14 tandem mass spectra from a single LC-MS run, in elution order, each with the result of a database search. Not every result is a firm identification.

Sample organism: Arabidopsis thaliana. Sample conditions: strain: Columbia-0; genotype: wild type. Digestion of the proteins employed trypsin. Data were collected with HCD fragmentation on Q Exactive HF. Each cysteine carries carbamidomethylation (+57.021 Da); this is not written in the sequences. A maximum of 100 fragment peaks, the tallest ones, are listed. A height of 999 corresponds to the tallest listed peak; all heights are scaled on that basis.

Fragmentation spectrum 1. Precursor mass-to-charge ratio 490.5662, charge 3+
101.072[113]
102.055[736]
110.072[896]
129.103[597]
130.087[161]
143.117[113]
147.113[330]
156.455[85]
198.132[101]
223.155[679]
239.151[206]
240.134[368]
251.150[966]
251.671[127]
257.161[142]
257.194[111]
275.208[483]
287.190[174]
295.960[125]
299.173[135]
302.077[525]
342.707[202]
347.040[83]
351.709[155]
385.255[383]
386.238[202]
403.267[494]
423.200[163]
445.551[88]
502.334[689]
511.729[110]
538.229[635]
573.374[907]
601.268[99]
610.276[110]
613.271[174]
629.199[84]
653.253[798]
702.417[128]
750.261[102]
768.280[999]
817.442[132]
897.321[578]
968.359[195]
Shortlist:
1. HLGDDDDEAVQKK, 99%
Elemental formula: C60H96N18O25 | Order taken from the database: H1-L2, G3-D4
Matched peaks:
b7: 768.280
b2: 251.150
y5: 573.374
Imm-H: 110.072
b6: 653.253
Imm-E: 102.055
y4: 502.334
a2: 223.155
b5: 538.229
y1-H2O: 129.103
b8: 897.321
y3: 403.267
y2: 275.208
y3-H2O: 385.255
y1: 147.113
y6-H2O^2: 342.707
y3-NH3: 386.238
b9: 968.359
y5^2: 287.190
b4: 423.200
y1-NH3: 130.087
y6^2: 351.709
int. QK: 257.161
int. AVQ: 299.173
y7: 817.442
y6: 702.417
y4^2: 251.671
Imm-Q: 101.072
y11^2: 610.276
y11-H2O^2: 601.268

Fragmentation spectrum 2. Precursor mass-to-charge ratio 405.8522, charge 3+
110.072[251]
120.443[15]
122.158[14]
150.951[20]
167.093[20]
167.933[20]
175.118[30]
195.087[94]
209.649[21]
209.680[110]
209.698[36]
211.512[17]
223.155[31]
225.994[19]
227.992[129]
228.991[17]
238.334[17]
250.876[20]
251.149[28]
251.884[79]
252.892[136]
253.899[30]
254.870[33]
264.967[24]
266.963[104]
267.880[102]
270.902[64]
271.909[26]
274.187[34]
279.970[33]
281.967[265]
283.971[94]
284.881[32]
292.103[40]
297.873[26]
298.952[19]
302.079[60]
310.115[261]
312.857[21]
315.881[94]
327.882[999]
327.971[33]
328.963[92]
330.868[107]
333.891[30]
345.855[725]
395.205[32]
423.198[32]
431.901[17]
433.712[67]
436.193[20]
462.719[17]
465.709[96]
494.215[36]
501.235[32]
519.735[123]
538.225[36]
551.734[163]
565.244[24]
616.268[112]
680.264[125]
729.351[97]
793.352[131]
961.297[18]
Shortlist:
1. IDGHIDEM(ox)NR, 99%
Elemental formula: C48H78N16O19S | Order taken from the database: M8-N9
Matched peaks:
Imm-H: 110.072
y9^2: 551.734
y6: 793.352
y5: 680.264
y9-CH4SO^2: 519.735
y5-CH4SO: 616.268
y6-CH4SO: 729.351
y7^2: 465.709
y7-CH4SO^2: 433.712
y8^2: 494.215
a4: 395.205
b4: 423.198
y1: 175.118
y4: 565.244
y3: 436.193

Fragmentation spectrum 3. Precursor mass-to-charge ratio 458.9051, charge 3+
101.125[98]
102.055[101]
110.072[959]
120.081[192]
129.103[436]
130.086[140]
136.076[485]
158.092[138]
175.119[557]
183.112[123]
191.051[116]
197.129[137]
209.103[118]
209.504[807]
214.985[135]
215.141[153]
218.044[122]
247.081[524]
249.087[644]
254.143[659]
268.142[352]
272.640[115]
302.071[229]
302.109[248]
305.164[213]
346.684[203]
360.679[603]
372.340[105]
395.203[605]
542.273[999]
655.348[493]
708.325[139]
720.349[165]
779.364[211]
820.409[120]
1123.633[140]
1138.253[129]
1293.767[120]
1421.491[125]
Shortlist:
1. GSRPHGQIFGYR, 90%
Elemental formula: C61H91N21O16 | Source protein: Phospholipase D gamma 1 (PLDGAMMA1, Q9T053) | Protein positions: 755-766 | Order taken from the database: G1-H5, G6-Q7, G10-Y11
Matched peaks:
y4: 542.273
Imm-H: 110.072
y3: 395.203
b7^2: 360.679
y1: 175.119
y5: 655.348
Imm-Y: 136.076
b5^2: 268.142
Imm-F: 120.081
b7: 720.349
y1-NH3: 158.092

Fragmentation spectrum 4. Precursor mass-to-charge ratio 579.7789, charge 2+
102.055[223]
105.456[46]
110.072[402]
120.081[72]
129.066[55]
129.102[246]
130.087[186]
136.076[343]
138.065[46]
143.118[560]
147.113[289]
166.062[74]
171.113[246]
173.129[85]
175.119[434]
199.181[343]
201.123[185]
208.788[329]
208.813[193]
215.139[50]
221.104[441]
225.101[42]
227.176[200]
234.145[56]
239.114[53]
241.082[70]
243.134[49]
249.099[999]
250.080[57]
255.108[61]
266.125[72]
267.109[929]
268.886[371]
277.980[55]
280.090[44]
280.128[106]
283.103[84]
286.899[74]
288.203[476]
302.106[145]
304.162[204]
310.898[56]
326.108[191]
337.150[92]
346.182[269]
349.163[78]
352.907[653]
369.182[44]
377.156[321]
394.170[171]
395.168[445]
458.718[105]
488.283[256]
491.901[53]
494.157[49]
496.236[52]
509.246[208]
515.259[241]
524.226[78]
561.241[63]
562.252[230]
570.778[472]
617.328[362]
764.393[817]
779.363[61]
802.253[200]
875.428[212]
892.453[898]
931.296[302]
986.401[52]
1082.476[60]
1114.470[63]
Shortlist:
1. EHQFEAEIR, 99%
Elemental formula: C50H75N15O17 | Order taken from the database: A6-E7
Matched peaks:
b2-H2O: 249.099
b2: 267.109
y7: 892.453
y6: 764.393
y2: 288.203
p-H2O^2: 570.778
b3: 395.168
y1: 175.119
Imm-H: 110.072
y5: 617.328
b3-H2O: 377.156
y4: 488.283
y8^2: 515.259
a1: 102.055
y7-NH3: 875.428
b4-H2O: 524.226
int. HQ: 266.125
Imm-F: 120.081
a2: 239.114
int. EI-CO: 215.139
int. EI: 243.134
Probable co-eluting peptide: ISSAASHDSEELYGGGR (3+, m/z 579.26): b2 201.123, y4 346.182, y5 509.246, y10 1082.476, b11 1114.470

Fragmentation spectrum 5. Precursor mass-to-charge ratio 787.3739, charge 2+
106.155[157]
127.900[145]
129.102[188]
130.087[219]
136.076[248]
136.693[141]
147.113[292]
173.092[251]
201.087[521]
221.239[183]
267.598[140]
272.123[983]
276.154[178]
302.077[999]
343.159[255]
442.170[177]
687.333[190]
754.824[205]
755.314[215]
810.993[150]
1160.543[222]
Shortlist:
1. AEAAASYVKDEYEK, 90%
Elemental formula: C69H104N16O26 | Order taken from the database: A1-E2, S6-Y12
Matched peaks:
b3: 272.123
b2: 201.087
y1: 147.113
b4: 343.159
a2: 173.092
Imm-Y: 136.076
y9: 1160.543
y1-NH3: 130.087
y12^2: 687.333
y1-H2O: 129.102
y2: 276.154

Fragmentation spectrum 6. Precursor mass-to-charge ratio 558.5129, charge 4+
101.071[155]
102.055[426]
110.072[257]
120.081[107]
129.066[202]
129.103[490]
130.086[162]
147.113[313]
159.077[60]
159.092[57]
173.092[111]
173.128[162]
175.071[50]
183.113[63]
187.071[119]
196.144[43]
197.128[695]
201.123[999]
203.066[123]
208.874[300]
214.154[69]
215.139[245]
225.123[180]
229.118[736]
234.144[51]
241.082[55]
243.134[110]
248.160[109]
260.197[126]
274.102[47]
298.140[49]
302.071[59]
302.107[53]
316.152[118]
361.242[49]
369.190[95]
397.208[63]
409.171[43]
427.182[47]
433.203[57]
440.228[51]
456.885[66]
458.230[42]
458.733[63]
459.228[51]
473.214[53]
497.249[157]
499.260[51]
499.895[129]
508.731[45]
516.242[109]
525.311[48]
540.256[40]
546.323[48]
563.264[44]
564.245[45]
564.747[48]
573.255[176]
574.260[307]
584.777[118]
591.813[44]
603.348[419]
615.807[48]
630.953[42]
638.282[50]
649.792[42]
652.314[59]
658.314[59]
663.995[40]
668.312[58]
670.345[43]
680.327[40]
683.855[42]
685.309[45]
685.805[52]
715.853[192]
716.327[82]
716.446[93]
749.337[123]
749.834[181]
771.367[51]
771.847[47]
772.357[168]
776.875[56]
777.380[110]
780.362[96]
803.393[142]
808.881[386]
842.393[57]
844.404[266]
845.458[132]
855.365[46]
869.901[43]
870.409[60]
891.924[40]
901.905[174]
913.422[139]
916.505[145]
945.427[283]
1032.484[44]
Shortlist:
1. VELSDAGEAEKLM(ox)DSDKYSK, 99%
Elemental formula: C93H151N23O38S | Source protein: Glycine cleavage system H protein 2, mitochondrial (GDH2, O82179) | Protein positions: 128-147 | Order taken from the database: V1-E2, K11-M13, D14-D16
Matched peaks:
a2: 201.123
b2: 229.118
y1-H2O: 129.103
Imm-E: 102.055
y14^2: 808.881
y1: 147.113
y17^2: 945.427
y15^2: 844.404
y12^2: 715.853
y16^2: 901.905
y1-NH3: 130.086
y17-CH4SO^2: 913.422
int. LSD: 316.152
y13^2: 780.362
y3: 397.208
y18^3: 668.312
y7: 842.393
y14-CH4SO^2: 776.875
y17^4: 473.214
y13-H2O^2: 771.367
y2: 234.144
int. LSD-H2O: 298.140
y4: 525.311
y10^2: 615.807
y13-NH3^2: 771.847
int. SDA: 274.102
y15^3: 563.264
y11^2: 680.327
Probable co-eluting peptide: QLEENNHALHEAELGNATLK (4+, m/z 558.54): y2 260.197, y3 361.242, y5 546.323, y6 603.348, y9 916.505

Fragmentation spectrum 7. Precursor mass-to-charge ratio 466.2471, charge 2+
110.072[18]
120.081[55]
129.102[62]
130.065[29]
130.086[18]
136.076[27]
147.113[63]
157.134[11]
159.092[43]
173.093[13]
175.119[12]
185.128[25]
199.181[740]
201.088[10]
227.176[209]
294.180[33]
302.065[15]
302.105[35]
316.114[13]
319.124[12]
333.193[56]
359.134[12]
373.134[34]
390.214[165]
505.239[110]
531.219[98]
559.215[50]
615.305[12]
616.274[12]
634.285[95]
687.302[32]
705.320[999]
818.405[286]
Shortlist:
1. LLAEDGWK, 99%
Elemental formula: C43H66N10O13 | Order taken from the database: none
Matched peaks:
y6: 705.320
a2: 199.181
y7: 818.405
b2: 227.176
y3: 390.214
y4: 505.239
y5: 634.285
y1: 147.113
y1-H2O: 129.102
y2: 333.193
Imm-W: 159.092
int. AEDG: 373.134
int. LA: 185.128
y1-NH3: 130.086
int. AED: 316.114
int. AE-CO: 173.093
y5-H2O: 616.274
int. DGW: 359.134
int. LA-CO: 157.134
int. AE: 201.088

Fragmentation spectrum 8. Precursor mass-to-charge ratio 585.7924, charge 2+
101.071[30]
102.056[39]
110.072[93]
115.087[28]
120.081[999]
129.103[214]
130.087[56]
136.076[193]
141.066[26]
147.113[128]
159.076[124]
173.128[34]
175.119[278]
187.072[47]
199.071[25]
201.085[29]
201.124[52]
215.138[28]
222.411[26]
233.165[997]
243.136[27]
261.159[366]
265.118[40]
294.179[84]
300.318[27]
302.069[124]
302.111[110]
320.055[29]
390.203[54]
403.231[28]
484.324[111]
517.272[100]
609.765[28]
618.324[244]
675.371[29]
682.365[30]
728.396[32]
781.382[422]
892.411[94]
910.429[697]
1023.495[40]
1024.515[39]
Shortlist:
1. FLEYTNLDR, 99%
Elemental formula: C53H79N13O17 | Order taken from the database: L7-D8
Matched peaks:
Imm-F: 120.081
a2: 233.165
y7: 910.429
y6: 781.382
b2: 261.159
y1: 175.119
y5: 618.324
Imm-Y: 136.076
y4: 517.272
y7-H2O: 892.411
b3: 390.203
y8: 1023.495
int. YT: 265.118
Imm-E: 102.056
int. LE-CO: 215.138
y3: 403.231
int. LE: 243.136

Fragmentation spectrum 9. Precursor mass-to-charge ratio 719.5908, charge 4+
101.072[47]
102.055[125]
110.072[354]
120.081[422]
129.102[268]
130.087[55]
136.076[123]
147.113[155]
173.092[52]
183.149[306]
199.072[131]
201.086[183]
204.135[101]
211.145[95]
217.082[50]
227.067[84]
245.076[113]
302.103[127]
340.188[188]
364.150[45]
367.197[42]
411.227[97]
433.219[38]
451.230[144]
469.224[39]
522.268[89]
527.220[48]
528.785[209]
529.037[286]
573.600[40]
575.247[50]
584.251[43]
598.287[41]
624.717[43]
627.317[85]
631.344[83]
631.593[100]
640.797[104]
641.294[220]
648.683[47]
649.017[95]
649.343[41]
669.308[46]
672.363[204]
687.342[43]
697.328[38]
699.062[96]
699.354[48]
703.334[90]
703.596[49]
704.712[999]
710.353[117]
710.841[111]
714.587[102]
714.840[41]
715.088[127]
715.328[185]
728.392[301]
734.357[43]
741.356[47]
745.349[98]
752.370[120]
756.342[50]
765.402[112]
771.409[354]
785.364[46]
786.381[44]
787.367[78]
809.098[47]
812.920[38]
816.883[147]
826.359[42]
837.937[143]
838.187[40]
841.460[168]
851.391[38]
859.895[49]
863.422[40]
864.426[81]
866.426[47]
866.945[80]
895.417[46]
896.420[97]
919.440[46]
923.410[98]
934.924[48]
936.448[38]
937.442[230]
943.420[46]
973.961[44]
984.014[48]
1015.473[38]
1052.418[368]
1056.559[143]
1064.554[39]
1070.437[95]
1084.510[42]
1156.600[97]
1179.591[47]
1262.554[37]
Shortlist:
1. EAIHATEQGFAM(ox)GM(ox)HGALHINPYYGK, 90%
Elemental formula: C127H187N35O38S2 | Order taken from the database: E1-A2, T6-E7, Q8-G9, A11-I20, P22-Y23
Matched peaks:
Imm-F: 120.081
Imm-H: 110.072
y1-H2O: 129.102
b9: 937.442
y23^4: 641.294
p-NH3^4: 715.328
b2: 201.086
y1: 147.113
b4: 451.230
p-H2O^4: 715.088
a1: 102.055
Imm-Y: 136.076
b7: 752.370
y2: 204.135
y16^2: 896.420
b5: 522.268
y5: 627.317
y16-CH4SO^2: 864.426
y1-NH3: 130.087
a2: 173.092
Imm-Q: 101.072
y6: 741.356
b9-H2O: 919.440
y21^3: 785.364
b7-H2O: 734.357
b10: 1084.510
y3: 367.197
b9^2: 469.224
b4-H2O: 433.219

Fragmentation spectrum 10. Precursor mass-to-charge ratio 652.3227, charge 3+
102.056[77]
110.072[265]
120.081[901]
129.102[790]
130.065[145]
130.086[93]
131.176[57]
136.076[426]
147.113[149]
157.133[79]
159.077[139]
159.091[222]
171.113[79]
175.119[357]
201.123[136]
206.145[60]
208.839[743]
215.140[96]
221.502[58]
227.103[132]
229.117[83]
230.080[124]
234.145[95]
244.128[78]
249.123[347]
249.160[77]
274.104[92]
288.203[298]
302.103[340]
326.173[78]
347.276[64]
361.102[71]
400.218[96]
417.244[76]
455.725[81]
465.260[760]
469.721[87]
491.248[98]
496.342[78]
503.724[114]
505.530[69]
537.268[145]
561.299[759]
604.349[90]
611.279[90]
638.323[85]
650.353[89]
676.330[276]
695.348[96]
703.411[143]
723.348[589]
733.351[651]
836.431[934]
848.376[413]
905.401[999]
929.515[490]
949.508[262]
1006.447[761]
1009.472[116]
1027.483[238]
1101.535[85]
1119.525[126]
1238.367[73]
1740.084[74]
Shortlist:
1. KTSGYWLLTGDGDGSELR, 99%
Elemental formula: C85H131N23O30 | Order taken from the database: K1-Y5, G14-S15
Matched peaks:
y9: 905.401
b7: 836.431
y10: 1006.447
y5: 561.299
y7: 733.351
b6: 723.348
Imm-Y: 136.076
y8: 848.376
y1: 175.119
y2: 288.203
y6: 676.330
b8: 949.508
Imm-W: 159.091
b5: 537.268
int. TG: 159.077
y11: 1119.525
y10^2: 503.724
y3-NH3: 400.218
int. LT: 215.140
a6: 695.348
int. TGD: 274.104
y4-NH3^2: 244.128
Imm-E: 102.056
y3: 417.244

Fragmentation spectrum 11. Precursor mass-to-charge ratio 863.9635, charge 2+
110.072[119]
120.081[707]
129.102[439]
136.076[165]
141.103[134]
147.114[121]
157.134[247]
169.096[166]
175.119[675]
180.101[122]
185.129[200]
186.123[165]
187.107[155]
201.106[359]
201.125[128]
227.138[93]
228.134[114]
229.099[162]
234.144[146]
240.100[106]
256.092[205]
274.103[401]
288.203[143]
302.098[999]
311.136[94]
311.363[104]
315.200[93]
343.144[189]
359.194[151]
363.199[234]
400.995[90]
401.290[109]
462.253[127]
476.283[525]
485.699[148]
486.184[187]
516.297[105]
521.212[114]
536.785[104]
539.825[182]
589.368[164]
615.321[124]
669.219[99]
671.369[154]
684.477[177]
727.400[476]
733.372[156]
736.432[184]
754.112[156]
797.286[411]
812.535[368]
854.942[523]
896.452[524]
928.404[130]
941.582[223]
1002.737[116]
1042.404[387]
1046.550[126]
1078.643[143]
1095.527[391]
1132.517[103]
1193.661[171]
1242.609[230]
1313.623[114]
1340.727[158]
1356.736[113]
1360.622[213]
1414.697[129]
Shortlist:
1. GTDIFDHEQGLILLR, 99%
Elemental formula: C77H123N21O24 | Order taken from the database: G1-D3, G10-I12
Matched peaks:
Imm-F: 120.081
y1: 175.119
p-H2O^2: 854.942
y12^2: 727.400
b3: 274.103
y7: 812.535
y8: 941.582
b3-H2O: 256.092
y9^2: 539.825
y6: 684.477
y10: 1193.661
y11: 1340.727
y2: 288.203
y9: 1078.643
Imm-H: 110.072
y3: 401.290

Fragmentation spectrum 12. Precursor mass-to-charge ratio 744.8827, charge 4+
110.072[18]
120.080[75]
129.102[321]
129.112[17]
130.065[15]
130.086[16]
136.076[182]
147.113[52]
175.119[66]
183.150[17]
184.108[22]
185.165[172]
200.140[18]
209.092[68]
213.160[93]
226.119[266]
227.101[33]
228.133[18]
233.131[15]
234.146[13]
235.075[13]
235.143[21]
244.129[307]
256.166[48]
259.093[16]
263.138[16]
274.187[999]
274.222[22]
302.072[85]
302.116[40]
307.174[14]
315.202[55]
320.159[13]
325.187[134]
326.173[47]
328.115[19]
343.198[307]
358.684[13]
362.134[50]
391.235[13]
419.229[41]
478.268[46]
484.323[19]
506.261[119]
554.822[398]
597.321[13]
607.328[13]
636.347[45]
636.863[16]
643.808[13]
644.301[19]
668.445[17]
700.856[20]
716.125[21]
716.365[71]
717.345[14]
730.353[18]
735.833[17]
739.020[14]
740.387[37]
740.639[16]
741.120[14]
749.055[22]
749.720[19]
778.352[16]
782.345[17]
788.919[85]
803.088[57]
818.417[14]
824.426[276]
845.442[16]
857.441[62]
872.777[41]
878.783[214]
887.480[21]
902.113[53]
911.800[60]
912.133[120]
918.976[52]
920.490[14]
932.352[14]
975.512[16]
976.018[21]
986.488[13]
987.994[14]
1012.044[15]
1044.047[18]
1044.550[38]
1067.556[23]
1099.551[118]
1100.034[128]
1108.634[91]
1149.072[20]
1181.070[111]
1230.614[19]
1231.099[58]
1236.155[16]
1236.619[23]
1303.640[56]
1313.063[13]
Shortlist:
1. DKVYPEGTHLM(ox)IPWFERPVIYDVR, 99%
Elemental formula: C139H206N34O37S | Source protein: Prohibitin-1, mitochondrial (PHB1, O49460) | Protein positions: 56-79 | Order taken from the database: P5-E6, G7-T8, W14-D22
Matched peaks:
y2: 274.187
b2: 244.129
b3: 343.198
y20^3: 824.426
b2-H2O: 226.119
y21^3: 878.783
Imm-Y: 136.076
int. VI-CO: 185.165
b3-H2O: 325.187
y22^3 iso1: 912.133
b4: 506.261
int. VI: 213.160
y12^2: 788.919
Imm-F: 120.080
y1: 175.119
y22^3: 911.800
a3: 315.202
y14^2: 918.976
b3-NH3: 326.173
a4: 478.268
y16^2 iso1: 1044.550
y11^2: 740.387
b2-NH3: 227.101
y18^3: 749.055
y15^2 iso1: 976.018
y23^4: 716.125
int. VY-CO: 235.143
b12^2: 700.856
b11^2: 644.301
y16^2: 1044.047
Imm-H: 110.072
Imm-R: 129.112
y20^2: 1236.155
y15^2: 975.512
int. VY: 263.138
p-NH3^4: 740.639
y16-CH4SO^2: 1012.044
int. KVY: 391.235

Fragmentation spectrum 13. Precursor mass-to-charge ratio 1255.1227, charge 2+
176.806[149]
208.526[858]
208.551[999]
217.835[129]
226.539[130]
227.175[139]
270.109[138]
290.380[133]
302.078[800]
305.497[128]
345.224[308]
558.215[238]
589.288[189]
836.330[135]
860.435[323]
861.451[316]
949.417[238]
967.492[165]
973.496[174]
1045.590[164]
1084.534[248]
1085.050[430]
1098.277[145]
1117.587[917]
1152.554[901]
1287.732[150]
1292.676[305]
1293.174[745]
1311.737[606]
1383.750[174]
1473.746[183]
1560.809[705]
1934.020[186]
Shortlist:
1. TGSSENPYLSGEIESAVETGALVAK, 60%
2. other, 40%
Matched peaks:
y16: 1560.809
b9: 949.417
b6-H2O: 558.215
y19: 1934.020
y19^2: 967.492
y11: 1045.590
y13: 1287.732
b8: 836.330

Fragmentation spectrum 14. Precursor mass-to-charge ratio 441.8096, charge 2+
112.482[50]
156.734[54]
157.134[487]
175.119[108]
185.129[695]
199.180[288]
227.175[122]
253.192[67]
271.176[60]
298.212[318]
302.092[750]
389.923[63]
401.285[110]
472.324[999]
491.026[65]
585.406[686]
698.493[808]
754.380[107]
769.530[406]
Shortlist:
1. LALLALLR, 99%
Elemental formula: C42H79N11O9 | Order taken from the database: none
Matched peaks:
y4: 472.324
y6: 698.493
b2: 185.129
y5: 585.406
a2: 157.134
y7: 769.530
b3: 298.212
int. LL-CO: 199.180
int. LL: 227.175
y3: 401.285
y1: 175.119
y2-NH3: 271.176